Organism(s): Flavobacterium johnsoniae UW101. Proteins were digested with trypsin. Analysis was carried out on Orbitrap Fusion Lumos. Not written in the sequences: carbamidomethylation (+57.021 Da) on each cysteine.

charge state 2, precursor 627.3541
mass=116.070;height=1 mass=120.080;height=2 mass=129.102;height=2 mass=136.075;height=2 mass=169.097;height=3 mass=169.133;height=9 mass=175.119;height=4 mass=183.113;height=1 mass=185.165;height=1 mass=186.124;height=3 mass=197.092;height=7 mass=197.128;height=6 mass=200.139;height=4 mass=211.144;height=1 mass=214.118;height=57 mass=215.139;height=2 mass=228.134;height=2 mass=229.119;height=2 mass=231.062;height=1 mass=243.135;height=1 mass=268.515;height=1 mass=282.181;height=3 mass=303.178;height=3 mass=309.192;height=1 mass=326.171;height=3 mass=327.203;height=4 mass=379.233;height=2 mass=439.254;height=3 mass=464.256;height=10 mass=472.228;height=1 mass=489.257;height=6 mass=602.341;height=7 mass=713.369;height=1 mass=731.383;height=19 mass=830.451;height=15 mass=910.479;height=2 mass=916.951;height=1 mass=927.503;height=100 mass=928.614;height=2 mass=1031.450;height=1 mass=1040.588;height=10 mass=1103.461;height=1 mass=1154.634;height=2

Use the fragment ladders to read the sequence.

Given a precursor m/z of 627.3541 and a charge of 2+, the neutral mass equals 1252.694 Da.

y series, read from the C-terminus, beginning at water plus a proton (19.018):
y1 175.119: +156.101 = R
y2 303.178: +128.059 = Q
y3 489.257: +186.079 = W
y4 602.341: +113.084 = L/I
y5 731.383: +129.042 = E
y6 830.451: +99.068 = V
y7 927.503: +97.052 = P
y8 1040.588: +113.085 = L/I
y9 1154.634: +114.046 = N
Spacing between the final y ion and MH+: 99.07 = V

b ladder, starting at 1.007 for a proton, read from the N-terminus:
b2 214.118: +213.111 = a gap that may be G + R, or N + V (this step gives no order)
b3 327.203: +113.085 = L/I

We match the spectrum to VNLPVEIWQR, calculated mass 1252.693 Da. Note that the steps do not separate L from I.

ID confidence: 0.99
Annotation:
- int(PV-CO), 169.133
- y1, 175.119
- a2, 186.124
- b2-NH3, 197.092
- int(PV), 197.128
- int(NL-CO), 200.139
- int(LP), 211.144
- b2, 214.118
- int(EI-CO), 215.139
- int(NL), 228.134
- int(VE), 229.119
- int(EI), 243.135
- y2, 303.178
- b3-H2O, 309.192
- int(PVE), 326.171
- b3, 327.203
- int(LPVE), 439.254
- y7²⁺, 464.256
- y3-NH3, 472.228
- y3, 489.257
- y4, 602.341
- y5-H2O, 713.369
- y5, 731.383
- y6, 830.451
- y7-NH3, 910.479
- y7, 927.503
- y8, 1040.588
- y9, 1154.634